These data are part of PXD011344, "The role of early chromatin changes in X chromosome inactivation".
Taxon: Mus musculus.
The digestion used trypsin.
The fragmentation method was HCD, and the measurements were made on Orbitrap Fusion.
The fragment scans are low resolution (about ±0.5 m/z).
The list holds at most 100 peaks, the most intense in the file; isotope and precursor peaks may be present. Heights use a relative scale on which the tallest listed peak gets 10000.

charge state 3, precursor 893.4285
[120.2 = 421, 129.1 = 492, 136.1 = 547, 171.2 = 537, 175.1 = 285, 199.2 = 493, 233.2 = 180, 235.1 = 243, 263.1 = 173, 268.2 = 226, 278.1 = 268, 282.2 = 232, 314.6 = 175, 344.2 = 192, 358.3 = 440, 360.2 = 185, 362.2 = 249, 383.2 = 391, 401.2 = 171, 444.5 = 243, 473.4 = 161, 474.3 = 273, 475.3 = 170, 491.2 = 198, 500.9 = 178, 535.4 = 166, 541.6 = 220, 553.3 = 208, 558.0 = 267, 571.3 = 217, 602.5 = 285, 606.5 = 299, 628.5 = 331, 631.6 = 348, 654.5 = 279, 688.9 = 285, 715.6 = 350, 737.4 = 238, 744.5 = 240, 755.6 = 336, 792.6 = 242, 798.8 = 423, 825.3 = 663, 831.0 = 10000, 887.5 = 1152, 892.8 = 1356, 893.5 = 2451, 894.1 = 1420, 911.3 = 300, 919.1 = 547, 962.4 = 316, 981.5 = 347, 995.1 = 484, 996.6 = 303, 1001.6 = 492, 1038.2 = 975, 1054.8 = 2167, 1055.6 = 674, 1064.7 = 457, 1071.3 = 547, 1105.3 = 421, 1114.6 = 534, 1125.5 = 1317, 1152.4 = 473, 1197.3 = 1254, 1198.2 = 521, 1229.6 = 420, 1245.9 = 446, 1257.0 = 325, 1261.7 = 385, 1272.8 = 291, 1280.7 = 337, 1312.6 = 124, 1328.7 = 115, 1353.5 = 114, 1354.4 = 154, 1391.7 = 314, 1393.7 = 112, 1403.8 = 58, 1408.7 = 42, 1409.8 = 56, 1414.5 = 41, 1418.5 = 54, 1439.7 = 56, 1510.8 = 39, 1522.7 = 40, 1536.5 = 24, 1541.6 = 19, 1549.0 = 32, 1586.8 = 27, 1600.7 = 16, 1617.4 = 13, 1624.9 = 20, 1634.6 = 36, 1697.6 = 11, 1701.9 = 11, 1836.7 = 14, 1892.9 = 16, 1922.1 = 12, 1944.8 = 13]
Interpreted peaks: [(474.3, "y4"), (602.5, "y5"), (715.6, "y6"), (358.3, "y6++"), (887.5, "y8"), (444.5, "y8++"), (1114.6, "y10"), (558.0, "y10++"), (1261.7, "y11"), (631.6, "y11++"), (1624.9, "y14"), (919.1, "y16++"), (962.4, "y17++"), (1054.8, "y19++"), (1105.3, "y20++"), (1197.3, "y22++"), (1245.9, "y23++"), (383.2, "b4"), (571.3, "b6"), (129.1, "y1-H2O"), (1391.7, "y12-NH3"), (171.2, "b2-H2O"), (268.2, "b3-H2O"), (553.3, "b6-H2O"), (831.0, "y23+++ or b16-H2O++"), (120.2, "Imm-F")]
Peptide call: TSPPSTPSSPDDTFFNLGDLQNGRK (99%)
Formula: C115H176N32O42
Theoretical neutral mass: 2677.2620 Da
Precursor error: +0.6 ppm
From protein: DENN domain-containing protein 2A (Dennd2a, Q8C4S8)
Position in protein: 445-469
Taxon: Mus musculus
Neutral mass: 2677.264 Da